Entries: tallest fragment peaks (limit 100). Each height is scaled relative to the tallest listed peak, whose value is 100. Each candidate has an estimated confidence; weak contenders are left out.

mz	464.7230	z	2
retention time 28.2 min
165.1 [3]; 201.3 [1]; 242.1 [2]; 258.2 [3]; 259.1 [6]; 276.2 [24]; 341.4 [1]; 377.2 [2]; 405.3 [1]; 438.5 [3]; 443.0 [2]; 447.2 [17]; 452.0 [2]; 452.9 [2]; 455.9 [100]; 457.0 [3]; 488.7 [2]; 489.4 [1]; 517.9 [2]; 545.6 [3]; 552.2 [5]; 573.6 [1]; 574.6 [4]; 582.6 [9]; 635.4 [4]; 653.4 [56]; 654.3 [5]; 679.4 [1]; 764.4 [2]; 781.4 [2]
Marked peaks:
ion	m/z
y3 +EEK	405.3
y4 +F	552.2
y5 +T	653.4
y6 +Q	781.4
b3 +FQT	377.2
b2-NH3	259.1
b2 or y2	276.2
precursor-H2O^2	455.9
y5+i	654.3
Call: FQTFEEK
Assignment confidence: firm, 98%
PTMs: none
Elemental formula: C43H61N9O14
Intensity explained: 75%
Cleavages seen: 4 of 6
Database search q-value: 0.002
Observed mass: 927.431 Da
Order not fixed by the main ion series: E5-K7

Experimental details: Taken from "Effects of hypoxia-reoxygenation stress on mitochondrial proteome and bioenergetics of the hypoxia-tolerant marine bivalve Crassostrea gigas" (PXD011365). Material from Magallana gigas was analysed. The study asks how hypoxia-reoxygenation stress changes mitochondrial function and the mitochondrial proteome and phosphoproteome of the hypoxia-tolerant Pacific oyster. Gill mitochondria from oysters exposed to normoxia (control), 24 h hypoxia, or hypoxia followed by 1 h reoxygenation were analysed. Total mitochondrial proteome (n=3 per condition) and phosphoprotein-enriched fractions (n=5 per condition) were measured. Sample details: material: gill mitochondria. The enzyme used for digestion was trypsin. The fragments were produced by CID. MS2 resolution: low (0.5 m/z tolerance).